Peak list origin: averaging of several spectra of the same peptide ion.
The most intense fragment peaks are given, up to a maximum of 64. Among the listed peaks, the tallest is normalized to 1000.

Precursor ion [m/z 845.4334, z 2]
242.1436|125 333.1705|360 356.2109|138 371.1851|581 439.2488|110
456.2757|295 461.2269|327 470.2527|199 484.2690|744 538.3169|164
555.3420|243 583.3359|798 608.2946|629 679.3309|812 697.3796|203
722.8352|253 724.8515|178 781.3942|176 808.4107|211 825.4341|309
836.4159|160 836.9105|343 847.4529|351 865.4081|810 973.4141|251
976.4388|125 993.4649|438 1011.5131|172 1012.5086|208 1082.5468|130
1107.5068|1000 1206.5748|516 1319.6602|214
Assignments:
333.17,y3
461.23,y4
608.29,y5
679.33,y6
865.41,y7
993.46,y8
1107.51,y9
1206.57,y10
1319.66,y11
724.85,y12++
781.39,y13++
242.14,b3
371.19,b4
484.27,b5
583.34,b6
697.38,b7
825.43,b8
1011.51,b9
1082.55,b10
976.44,y8-NH3
808.41,b8-NH3
456.28,a5
555.34,a6
836.42,precursor-H2O++
836.91,precursor-NH3++
356.21,internal LEL
1012.51,b9 isotope
Likeliest peptide: GALELVNQWAFQGEK
Confidence: 99%
Modifications: none
Chemical formula: C77H116N20O23
Matched intensity: 89%
Cleavages seen: 11 of 14
Stretches of unproven order: G1-A2, G13-K15

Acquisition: The sample material stems from Zea mays. The experiment used CID for fragmentation.